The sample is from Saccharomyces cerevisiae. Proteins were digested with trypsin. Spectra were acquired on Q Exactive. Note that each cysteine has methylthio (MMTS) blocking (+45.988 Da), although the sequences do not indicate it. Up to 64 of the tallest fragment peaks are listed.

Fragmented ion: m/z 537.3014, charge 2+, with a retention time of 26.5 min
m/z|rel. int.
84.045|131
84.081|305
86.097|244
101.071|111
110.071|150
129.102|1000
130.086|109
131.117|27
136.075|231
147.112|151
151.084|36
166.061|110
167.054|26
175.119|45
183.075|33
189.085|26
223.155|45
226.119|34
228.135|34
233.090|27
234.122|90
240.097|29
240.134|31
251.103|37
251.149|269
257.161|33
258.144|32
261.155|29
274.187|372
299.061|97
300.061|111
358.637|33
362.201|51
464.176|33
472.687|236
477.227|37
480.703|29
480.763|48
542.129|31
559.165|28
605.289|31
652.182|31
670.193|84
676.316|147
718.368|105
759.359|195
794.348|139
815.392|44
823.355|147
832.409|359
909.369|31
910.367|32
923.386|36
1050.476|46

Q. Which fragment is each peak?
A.
* 147.112 = y1 +K
* 261.155 = y2 +N
* 362.201 = y3 +T
* 477.227 = y4 +D
* 605.289 = y5 +Q
* 718.368 = y6 +L
* 832.409 = y7 +N
* 129.102 = y1-H2O
* 130.086 = y1-NH3
* 815.392 = y7-NH3
* 84.045 = imm(Q-NH3)
* 84.081 = imm(K-NH3)
* 86.097 = imm(L/I)
* 101.071 = imm(Q)

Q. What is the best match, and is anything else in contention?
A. IKNLQDTNK (confidence 99%)

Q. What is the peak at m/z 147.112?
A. For m/z 147.112, the assignment is y1: the last residue (K), charge 1+.

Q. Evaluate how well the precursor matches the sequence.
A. That is an error of +0.5 ppm, since the calculated m/z is 537.3011.

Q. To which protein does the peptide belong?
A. Golgi to ER traffic protein 2 (GET2, P40056), residues 225 to 233.

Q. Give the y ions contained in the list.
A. y1, y2, y3, y4, y5, y6 and y7.